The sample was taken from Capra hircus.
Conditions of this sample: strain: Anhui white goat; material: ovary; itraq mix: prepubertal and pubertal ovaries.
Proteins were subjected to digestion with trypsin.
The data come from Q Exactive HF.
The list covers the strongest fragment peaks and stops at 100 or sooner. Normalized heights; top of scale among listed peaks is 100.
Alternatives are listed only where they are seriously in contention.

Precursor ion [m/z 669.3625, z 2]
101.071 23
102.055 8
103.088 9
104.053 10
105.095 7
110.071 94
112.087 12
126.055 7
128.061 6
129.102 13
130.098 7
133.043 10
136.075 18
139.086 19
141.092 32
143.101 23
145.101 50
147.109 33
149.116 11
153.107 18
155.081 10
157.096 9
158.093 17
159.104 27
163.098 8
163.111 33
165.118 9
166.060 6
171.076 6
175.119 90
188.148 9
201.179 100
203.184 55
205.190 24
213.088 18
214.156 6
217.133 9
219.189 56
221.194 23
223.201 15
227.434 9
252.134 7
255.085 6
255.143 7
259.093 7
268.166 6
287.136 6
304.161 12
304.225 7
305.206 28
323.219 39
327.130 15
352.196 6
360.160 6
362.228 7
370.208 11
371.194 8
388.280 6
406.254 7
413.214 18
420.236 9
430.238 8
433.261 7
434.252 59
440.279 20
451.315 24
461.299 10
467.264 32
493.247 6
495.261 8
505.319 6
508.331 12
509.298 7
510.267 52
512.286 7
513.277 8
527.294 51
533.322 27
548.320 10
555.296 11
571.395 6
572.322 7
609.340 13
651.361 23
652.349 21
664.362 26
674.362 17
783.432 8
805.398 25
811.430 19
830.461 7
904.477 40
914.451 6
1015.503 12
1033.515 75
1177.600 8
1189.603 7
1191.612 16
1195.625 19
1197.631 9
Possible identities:
- [iTRAQ8plex]-EVMFPPGTR - 0.99
Modifications: an iTRAQ 8-plex tag on the N-terminus | Molecular formula: C53[13C]7H96N15[15N]O16S | Calculated monoisotopic mass: 1336.7116 Da | Precursor mass error: -0.9 ppm | Matched intensity: 27% | Backbone bonds with an ion: 6 of 8 | Neutral mass: 1336.710 Da | Stretches of unproven order: P6-T8
Peak assignments:
- 175.119: y1
- 434.252: b1
- 510.267: y5-NH3
- 527.294: y5
- 904.477: y8
- 533.322: b2
- 664.362: b3
- 805.398: y7
- 811.430: b4
- 413.214: y4-NH3
- 158.093: y1-NH3
- 674.362: y6
- 112.087: immonium R-NH3
- 104.053: immonium M
- 102.055: immonium E
- 430.238: y4
- 783.432: a4
- 255.143: y5-H2O²⁺
- 252.134: internal PPG
- 406.254: a1
- 505.319: a2